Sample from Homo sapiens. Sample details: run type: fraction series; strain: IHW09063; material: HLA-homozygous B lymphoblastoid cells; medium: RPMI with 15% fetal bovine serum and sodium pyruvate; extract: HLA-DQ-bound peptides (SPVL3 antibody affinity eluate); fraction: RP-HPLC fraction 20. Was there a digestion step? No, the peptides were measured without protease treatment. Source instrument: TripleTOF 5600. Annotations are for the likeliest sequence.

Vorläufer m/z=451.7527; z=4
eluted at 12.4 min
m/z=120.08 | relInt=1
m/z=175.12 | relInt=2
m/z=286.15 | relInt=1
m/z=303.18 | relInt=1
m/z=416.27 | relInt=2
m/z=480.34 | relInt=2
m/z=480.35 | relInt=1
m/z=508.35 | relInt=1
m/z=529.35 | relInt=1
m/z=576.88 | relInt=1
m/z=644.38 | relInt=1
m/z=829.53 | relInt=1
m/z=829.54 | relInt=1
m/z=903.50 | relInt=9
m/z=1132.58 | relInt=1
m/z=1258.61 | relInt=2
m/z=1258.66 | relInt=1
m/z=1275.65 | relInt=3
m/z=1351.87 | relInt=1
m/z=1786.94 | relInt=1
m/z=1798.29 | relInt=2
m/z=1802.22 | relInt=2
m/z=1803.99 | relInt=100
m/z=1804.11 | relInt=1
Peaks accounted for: 1803.99 (parent); 903.50 (y7); 1275.65 (b10); 416.27 (y3); 1258.61 (b10-NH3); 175.12 (y1); 529.35 (y4); 120.08 (imm(F)); 303.18 (y2); 644.38 (y5); 286.15 (y2-NH3); 508.35 (b4-NH3); 1132.58 (y9)
Best hit: IRRVFNDCRDIIQR (prob. 0.99)
Mods: none
Elemental formula: C76H130N28O21S
Monoisotopic mass: 1802.9686 Da
Precursor mass error: +7.2 ppm
Intensity explained: 89%
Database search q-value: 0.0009